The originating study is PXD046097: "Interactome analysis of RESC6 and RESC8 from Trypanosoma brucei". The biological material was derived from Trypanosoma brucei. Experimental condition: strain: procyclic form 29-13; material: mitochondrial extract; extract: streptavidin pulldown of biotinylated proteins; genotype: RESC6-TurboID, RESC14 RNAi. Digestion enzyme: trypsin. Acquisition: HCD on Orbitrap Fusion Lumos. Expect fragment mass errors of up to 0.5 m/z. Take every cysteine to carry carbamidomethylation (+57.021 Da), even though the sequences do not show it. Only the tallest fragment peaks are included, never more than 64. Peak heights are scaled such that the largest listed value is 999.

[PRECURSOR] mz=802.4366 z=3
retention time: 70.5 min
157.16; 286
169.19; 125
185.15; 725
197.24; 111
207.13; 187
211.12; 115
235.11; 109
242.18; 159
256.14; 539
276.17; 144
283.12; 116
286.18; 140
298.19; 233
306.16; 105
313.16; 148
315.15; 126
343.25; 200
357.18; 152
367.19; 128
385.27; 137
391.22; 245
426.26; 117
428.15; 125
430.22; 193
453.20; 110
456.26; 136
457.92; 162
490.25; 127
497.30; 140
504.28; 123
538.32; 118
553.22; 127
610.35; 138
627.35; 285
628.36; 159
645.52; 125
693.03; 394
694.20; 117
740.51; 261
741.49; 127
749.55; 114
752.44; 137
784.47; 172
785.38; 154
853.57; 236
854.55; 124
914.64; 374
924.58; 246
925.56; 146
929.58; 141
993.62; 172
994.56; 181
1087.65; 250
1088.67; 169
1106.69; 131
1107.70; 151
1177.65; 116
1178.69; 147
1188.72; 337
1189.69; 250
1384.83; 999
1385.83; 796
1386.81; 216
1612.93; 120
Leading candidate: LAAYFGAVDLPVTYALINQHTK, probability 0.99
Matched intensity: 54% | Bonds covered: 13 of 21 | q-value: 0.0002 | Organism: Trypanosoma brucei | Residues the ladder does not order: L1-A2, Y4-V8, N18-Q19, H20-K22
Annotated peaks:
- y12, 1384.83
- y12 iso1, 1385.83
- b2, 185.15
- b3, 256.14
- y12++, 693.03
- y10, 1188.72
- a2, 157.16
- y5, 627.35
- y6, 740.51
- y10 iso1, 1189.69
- y9, 1087.65
- y8, 924.58
- y7, 853.57
- y11+++, 430.22
- a10, 993.62
- y9 iso1, 1088.67
- y8 iso1, 925.56
- y5-NH3, 610.35
- y3, 385.27
- y3-H2O, 367.19
- y7 iso1, 854.55
- y14, 1612.93
- a5 or y14+++, 538.32
- y13++, 749.55